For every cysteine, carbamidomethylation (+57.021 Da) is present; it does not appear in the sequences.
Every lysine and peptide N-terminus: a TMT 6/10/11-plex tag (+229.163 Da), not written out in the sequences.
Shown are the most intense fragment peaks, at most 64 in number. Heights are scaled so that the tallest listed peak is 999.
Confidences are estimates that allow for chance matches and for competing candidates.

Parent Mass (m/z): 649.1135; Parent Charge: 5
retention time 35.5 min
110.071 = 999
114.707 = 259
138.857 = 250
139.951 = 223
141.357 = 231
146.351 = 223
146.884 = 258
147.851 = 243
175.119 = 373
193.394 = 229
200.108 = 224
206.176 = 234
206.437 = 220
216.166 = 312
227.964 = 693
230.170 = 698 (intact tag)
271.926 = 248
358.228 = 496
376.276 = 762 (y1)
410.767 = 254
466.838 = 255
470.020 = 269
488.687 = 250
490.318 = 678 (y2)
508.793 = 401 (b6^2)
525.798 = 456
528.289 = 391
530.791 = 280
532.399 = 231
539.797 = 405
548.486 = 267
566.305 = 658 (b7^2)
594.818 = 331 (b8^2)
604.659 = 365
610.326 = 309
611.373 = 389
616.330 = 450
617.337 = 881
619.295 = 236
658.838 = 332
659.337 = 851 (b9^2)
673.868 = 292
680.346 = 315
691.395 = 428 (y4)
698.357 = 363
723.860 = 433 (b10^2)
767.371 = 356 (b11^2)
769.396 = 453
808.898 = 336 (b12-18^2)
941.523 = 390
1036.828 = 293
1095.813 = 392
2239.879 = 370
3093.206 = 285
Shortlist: {"EKGDGADGEESTASNTNSNNNSNNK": "90%"}
Mods: only the fixed ones | Molecular formula: C119[13C]12H212N37[15N]3O55 | Theoretical neutral mass: 3240.5335 Da | Matched intensity: 28% | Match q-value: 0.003 | Protein: Histone deacetylase HDAC1 (HDAC1, Q94517) | Organism: Drosophila melanogaster | Measured neutral mass: 3240.531 Da

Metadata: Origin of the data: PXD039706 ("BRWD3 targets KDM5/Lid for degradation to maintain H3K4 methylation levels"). The sample was taken from Drosophila melanogaster. Conditions of this sample: material: embryos; time: 18-24 h after egg laying; extract: anti-HA immunoprecipitation; mixed conditions: BRWD3-HA IP and Oregon-R control IP, 3 replicates each. The peptides come from proteins digested with trypsin. Fragment spectra were generated by HCD and measured on Orbitrap Fusion.